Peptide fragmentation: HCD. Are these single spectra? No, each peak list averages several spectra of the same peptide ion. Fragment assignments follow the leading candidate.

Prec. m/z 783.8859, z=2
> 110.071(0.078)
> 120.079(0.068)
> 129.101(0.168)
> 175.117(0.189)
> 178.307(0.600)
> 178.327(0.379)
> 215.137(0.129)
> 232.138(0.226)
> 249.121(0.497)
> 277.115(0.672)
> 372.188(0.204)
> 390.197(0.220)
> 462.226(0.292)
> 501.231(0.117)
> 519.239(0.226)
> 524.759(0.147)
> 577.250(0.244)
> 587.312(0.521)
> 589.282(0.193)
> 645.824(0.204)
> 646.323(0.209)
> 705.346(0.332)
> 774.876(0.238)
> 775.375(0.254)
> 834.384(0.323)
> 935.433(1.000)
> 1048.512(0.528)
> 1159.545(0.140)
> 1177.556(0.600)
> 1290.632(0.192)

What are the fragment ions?
- y1, 175.12
- y2, 232.14
- y4, 462.23
- y5, 577.25
- y6, 705.35
- y7, 834.38
- y8, 935.43
- y9, 1048.51
- y9++, 524.76
- y10, 1177.56
- y10++, 589.28
- y11, 1290.63
- y11++, 645.82
- b2, 277.12
- b3, 390.20
- b4, 519.24
- y10-H2O, 1159.55
- b3-H2O, 372.19
- b4-H2O, 501.23
- a2, 249.12
- prec-H2O++, 774.88
- IT internal, 215.14
- immonium F, 120.08
- y11++ 13C, 646.32
- prec-H2O++ 13C, 775.38

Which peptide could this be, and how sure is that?
EFIEITEKDTEGR
Match confidence: secure